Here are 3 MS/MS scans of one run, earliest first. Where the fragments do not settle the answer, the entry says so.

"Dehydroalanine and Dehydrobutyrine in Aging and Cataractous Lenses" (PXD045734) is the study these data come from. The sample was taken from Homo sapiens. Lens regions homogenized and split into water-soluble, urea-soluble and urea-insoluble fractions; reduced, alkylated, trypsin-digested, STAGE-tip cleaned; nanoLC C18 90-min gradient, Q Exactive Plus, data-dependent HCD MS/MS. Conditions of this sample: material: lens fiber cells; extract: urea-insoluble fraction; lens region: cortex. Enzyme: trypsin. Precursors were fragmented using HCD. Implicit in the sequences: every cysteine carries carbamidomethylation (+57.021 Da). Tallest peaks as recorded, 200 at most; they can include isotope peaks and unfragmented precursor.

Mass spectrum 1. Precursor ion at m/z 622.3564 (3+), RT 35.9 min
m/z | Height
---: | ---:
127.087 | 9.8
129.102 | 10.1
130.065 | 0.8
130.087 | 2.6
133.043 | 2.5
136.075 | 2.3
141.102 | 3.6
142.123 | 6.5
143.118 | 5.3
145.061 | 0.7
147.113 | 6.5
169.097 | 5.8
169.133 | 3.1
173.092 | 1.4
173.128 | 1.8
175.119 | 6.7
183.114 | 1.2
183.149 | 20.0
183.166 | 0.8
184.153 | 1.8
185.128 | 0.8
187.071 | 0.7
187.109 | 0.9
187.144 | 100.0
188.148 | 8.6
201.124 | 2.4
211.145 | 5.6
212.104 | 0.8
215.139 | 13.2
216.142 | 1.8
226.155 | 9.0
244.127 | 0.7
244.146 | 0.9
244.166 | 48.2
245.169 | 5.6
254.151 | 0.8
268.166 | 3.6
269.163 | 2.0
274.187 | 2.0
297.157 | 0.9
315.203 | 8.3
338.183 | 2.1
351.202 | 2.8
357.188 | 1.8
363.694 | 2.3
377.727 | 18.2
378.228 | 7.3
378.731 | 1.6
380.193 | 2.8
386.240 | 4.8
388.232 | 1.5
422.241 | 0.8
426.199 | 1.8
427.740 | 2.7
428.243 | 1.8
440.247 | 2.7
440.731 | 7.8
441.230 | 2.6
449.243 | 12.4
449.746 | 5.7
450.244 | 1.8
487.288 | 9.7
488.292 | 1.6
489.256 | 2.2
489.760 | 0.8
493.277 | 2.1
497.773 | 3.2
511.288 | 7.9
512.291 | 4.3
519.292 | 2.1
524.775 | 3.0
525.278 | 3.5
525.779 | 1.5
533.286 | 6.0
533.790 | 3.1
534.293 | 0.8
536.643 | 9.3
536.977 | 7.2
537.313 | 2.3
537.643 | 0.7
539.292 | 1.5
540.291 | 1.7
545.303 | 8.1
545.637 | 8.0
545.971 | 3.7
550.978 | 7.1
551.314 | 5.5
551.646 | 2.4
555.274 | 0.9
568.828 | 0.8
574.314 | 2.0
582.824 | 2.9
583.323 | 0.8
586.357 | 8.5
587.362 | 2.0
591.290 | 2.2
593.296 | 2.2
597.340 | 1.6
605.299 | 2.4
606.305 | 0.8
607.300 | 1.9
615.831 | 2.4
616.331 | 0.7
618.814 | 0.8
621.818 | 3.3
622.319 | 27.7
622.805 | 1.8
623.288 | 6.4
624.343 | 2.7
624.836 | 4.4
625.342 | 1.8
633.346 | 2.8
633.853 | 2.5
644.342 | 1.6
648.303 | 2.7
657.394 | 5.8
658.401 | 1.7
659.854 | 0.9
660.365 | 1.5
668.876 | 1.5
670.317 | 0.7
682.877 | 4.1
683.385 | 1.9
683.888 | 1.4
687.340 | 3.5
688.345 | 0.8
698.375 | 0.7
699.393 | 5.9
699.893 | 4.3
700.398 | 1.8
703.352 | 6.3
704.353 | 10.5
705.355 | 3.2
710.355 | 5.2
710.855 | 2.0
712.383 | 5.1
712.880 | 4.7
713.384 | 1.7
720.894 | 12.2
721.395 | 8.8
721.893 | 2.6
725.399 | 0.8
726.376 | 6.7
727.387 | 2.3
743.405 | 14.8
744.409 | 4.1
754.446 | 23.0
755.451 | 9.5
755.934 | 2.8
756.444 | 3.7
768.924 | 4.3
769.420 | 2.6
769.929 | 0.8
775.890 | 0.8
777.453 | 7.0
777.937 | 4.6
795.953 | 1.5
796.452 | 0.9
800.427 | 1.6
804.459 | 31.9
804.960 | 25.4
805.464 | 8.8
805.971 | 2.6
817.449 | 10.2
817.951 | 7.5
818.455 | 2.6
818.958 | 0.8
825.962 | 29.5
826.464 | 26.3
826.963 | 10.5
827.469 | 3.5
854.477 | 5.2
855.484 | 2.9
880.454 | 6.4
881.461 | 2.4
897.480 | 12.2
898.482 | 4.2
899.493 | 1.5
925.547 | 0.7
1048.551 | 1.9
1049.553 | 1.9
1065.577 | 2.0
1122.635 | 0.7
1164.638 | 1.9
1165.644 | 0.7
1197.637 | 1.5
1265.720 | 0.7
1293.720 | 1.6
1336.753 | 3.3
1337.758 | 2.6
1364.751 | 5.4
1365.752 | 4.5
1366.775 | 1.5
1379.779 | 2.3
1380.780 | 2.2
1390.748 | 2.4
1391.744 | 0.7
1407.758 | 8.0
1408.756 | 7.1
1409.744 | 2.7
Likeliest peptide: no peptide assigned
Measured neutral mass: 1864.047 Da

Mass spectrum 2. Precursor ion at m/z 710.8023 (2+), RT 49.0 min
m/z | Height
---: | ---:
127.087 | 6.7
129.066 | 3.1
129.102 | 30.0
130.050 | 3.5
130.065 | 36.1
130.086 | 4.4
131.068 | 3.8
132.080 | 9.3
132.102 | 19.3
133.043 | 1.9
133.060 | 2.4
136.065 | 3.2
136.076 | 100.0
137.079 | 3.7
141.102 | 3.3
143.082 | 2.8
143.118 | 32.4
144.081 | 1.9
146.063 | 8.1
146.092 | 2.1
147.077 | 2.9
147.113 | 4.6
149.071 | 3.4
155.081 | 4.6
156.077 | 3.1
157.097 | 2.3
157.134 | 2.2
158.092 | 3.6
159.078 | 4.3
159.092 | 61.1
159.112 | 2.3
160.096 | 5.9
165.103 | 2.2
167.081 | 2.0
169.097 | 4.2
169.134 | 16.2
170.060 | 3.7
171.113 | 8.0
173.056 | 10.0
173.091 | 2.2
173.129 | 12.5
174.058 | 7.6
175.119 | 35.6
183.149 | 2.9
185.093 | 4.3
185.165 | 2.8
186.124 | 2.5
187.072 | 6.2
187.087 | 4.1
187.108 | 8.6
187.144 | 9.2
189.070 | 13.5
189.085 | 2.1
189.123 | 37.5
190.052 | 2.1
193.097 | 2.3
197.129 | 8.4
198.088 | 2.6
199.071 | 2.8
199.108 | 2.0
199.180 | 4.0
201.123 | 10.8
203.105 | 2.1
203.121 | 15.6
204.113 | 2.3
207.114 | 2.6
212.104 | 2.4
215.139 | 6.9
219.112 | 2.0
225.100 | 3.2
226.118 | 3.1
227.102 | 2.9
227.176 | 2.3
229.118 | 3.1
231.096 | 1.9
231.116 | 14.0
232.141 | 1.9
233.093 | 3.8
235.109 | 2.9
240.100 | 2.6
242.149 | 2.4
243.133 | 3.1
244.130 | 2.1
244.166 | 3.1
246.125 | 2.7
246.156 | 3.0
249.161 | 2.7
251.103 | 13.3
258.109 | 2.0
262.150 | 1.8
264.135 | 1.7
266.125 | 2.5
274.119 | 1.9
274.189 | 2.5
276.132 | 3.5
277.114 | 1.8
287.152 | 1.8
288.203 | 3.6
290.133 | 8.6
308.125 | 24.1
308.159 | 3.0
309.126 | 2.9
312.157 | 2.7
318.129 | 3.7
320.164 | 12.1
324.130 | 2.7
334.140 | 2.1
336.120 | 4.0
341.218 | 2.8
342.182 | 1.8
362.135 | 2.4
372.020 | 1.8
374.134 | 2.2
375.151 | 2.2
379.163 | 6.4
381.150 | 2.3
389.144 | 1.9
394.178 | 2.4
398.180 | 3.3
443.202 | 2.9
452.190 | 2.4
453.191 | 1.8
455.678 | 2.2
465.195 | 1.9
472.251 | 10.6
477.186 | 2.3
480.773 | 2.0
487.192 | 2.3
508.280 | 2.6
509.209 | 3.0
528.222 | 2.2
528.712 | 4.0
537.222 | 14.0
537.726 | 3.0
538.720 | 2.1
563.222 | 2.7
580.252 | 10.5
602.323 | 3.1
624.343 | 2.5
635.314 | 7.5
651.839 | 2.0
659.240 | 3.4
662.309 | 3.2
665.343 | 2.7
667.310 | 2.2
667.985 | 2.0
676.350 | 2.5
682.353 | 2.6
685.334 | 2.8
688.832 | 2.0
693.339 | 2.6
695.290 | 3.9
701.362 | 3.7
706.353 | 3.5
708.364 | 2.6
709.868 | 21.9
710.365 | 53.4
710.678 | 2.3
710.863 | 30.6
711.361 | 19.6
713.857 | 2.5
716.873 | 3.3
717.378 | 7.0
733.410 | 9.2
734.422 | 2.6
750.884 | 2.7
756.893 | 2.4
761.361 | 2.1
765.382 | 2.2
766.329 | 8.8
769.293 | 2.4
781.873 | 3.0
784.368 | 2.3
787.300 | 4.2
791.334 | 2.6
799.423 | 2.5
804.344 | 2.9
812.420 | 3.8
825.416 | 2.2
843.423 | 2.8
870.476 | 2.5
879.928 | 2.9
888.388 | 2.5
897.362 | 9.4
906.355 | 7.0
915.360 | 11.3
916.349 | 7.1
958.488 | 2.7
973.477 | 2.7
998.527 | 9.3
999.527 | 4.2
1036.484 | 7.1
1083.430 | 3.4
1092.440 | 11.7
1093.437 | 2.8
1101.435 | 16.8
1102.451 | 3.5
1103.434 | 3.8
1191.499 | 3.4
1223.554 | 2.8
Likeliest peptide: GDYADHQQWMGL
Confidence: 0.99
Bonds covered: 8 of 11
Protein match: Gamma-crystallin D (CRYGD, P07320)
Protein's organism: Homo sapiens
Measured neutral mass: 1419.590 Da
Order not fixed by the main ion series: G1-D2, A4-H6
Explained peaks:
132.102  y1
136.076  Imm-Y
137.079  Imm-Y M+1
159.092  Imm-W
160.096  Imm-W M+1
171.113  y2-H2O
173.056  b2
189.123  y2
308.125  a3
309.126  a3 M+1
320.164  y3
324.130  ADH internal
336.120  b3
375.151  WMG internal
381.150  DHQ internal
389.144  b4-H2O
443.202  QQW internal
452.190  ADHQ internal
487.192  YADH internal
509.209  DHQQ internal
659.240  b6
769.293  b7-H2O
787.300  b7
915.360  b8
1083.430  b9-H2O
1101.435  b9

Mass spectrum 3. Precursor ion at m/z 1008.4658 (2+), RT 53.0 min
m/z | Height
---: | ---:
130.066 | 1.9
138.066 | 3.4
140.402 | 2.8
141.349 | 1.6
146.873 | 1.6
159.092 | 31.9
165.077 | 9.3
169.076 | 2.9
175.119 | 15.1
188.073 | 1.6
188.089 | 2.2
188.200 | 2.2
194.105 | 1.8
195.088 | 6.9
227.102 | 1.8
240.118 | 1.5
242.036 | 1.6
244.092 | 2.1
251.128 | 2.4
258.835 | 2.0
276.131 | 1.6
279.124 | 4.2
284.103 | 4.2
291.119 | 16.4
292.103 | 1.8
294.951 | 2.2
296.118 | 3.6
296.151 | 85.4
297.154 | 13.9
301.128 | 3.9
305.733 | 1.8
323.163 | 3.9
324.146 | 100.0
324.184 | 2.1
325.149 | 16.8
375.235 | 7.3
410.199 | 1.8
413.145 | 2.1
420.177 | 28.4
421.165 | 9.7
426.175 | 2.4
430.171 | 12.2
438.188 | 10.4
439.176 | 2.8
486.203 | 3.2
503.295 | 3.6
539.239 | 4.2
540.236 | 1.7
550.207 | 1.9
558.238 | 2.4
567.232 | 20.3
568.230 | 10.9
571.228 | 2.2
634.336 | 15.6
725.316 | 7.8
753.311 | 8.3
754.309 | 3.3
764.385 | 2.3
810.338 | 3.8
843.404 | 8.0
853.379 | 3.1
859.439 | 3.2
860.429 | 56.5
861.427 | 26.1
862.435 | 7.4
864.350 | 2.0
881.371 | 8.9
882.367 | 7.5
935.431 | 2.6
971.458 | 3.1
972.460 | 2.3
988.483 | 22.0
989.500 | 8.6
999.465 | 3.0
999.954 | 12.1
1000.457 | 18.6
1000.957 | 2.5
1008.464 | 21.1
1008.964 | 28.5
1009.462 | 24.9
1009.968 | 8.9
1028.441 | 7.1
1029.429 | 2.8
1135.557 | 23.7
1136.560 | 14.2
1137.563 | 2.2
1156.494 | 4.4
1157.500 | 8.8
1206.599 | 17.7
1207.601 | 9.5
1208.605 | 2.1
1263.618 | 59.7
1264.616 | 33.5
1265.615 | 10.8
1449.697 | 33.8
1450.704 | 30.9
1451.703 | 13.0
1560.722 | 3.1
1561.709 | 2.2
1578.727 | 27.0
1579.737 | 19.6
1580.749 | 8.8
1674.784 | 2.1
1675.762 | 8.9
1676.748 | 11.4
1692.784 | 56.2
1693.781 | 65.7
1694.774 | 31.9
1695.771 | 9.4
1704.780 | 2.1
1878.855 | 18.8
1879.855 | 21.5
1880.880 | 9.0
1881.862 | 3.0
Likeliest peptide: HWNEWGAFQPQ[Deamidated]MQSLR
Confidence: 0.98
Bonds covered: 13 of 15
Protein match: Beta-crystallin B1 (CRYBB1, P53674)
Protein's organism: Homo sapiens
Measured neutral mass: 2014.917 Da
Order not fixed by the main ion series: P10-Q11, S14-L15
Explained peaks:
159.092  Imm-W
175.119  y1
227.102  PQ[Deamidated] internal
244.092  NE internal
296.151  a2
297.154  a2 M+1
301.128  WN internal
324.146  b2
325.149  b2 M+1
375.235  y3
410.199  a3
420.177  b3-H2O
421.165  b3-NH3
430.171  WNE internal
438.188  b3
486.203  QPQ[Deamidated]M internal
503.295  y4
539.239  a4
550.207  b4-NH3
567.232  b4
634.336  y5
725.316  a5
753.311  b5
754.309  b5 M+1
810.338  b6
843.404  y7-NH3
853.379  a7
860.429  y7
861.427  y7 M+1
862.435  y7 M+2
864.350  b7-NH3
881.371  b7
882.367  b7 M+1
971.458  y8-NH3
972.460  y8-NH3 M+1
988.483  y8
999.465  prec-H2O++
999.954  prec-NH3++
1000.457  prec-NH3++ M+1
1000.957  prec-NH3++ M+2
1008.464  prec++
1008.964  prec++ M+1
1009.462  prec++ M+2
1009.968  prec++ M+3
1028.441  b8
1135.557  y9
1136.560  y9 M+1
1137.563  y9 M+2
1156.494  b9
1206.599  y10
1207.601  y10 M+1
1208.605  y10 M+2
1263.618  y11
1264.616  y11 M+1
1265.615  y11 M+2
1449.697  y12
1450.704  y12 M+1
1451.703  y12 M+2
1560.722  y13-H2O
1578.727  y13
1579.737  y13 M+1
1580.749  y13 M+2
1674.784  y14-H2O
1675.762  y14-NH3
1692.784  y14
1693.781  y14 M+1
1694.774  y14 M+2
1695.771  y14 M+3
1878.855  y15
1879.855  y15 M+1